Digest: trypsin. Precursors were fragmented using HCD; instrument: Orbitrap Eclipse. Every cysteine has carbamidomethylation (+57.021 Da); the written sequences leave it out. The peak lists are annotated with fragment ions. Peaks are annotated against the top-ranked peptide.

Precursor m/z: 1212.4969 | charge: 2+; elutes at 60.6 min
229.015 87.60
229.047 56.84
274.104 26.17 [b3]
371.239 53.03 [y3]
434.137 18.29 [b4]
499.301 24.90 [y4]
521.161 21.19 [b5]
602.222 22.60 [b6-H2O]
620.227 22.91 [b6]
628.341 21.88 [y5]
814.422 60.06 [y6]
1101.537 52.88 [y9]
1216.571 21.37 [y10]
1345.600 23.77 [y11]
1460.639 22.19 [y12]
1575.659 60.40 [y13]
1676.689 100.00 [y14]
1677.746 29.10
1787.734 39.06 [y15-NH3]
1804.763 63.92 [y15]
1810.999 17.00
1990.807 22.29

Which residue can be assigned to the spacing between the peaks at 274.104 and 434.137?
The gap amounts to 160.033; the matching residue is cysteine (C) with carbamidomethylation at residue mass 160.031.

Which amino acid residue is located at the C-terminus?
The residue is arginine (R).

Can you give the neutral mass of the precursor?
By the relation M = (m/z − 1.00728) × 2, M is 2422.979 Da.

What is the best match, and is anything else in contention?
{"SADCSVQTDDEDSAEWEQPVR": "99%"}

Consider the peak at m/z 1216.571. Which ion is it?
The peak at m/z 1216.571 is y10: the last 10 residues (DSAEWEQPVR), charge 1+.

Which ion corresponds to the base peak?
The peak at m/z 1676.689 comes from y14, that is, the last 14 residues (TDDEDSAEWEQPVR), charge 1+.

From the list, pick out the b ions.
b3, b4, b5 and b6.

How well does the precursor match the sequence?
Calc. m/z 1212.4982, error -1.1 ppm.